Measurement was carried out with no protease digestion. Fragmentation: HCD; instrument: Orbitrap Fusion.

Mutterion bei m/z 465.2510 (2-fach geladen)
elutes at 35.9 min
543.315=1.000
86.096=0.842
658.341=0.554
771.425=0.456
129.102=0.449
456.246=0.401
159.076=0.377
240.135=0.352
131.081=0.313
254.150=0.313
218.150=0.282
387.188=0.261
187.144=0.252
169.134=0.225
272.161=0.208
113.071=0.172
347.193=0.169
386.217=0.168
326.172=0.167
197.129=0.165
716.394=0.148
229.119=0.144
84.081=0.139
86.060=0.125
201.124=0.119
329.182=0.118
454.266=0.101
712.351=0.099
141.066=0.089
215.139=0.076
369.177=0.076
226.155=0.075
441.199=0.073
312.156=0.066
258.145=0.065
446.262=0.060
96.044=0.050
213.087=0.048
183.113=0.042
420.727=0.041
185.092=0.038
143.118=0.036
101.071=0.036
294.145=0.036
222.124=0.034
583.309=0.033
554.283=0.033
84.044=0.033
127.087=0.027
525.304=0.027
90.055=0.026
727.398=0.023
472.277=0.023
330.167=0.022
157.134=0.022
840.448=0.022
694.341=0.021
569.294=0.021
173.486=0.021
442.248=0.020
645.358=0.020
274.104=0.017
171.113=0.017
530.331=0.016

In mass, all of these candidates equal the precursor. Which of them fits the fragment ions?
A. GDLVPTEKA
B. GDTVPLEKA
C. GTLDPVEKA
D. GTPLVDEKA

Answer: C
Totals of matched b and y ions: 7 for A, 8 for B, 15 for C and 10 for D.

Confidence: confident
Interpreted peaks:
* 90.055 = y1+
* 218.150 = y2+
* 347.193 = y3+
* 446.262 = y4+
* 543.315 = y5+
* 658.341 = y6+
* 771.425 = y7+
* 386.217 = y7++
* 159.076 = b2+
* 272.161 = b3+
* 387.188 = b4+
* 583.309 = b6+
* 712.351 = b7+
* 840.448 = b8+
* 420.727 = b8++
* 201.124 = y2-NH3+
* 329.182 = y3-H2O+
* 330.167 = y3-NH3+
* 525.304 = y5-H2O+
* 141.066 = b2-H2O+
* 254.150 = b3-H2O+
* 369.177 = b4-H2O+
* 694.341 = b7-H2O+
* 131.081 = a2+
* 456.246 = parent-H2O++
* 169.134 = internal-PV-CO
* 185.092 = internal-DP-CO
* 187.144 = internal-TL-CO
* 197.129 = internal-PV
* 213.087 = internal-DP
* 215.139 = internal-TL
* 229.119 = internal-LD
* 240.135 = internal-EK-H2O
* 258.145 = internal-EK
* 312.156 = internal-DPV
* 326.172 = internal-LDP
* 441.199 = internal-DPVE
* 454.266 = internal-PVEK
* 84.044 = imm E-H2O
* 84.081 = imm K-NH3
* 86.096 = imm L/I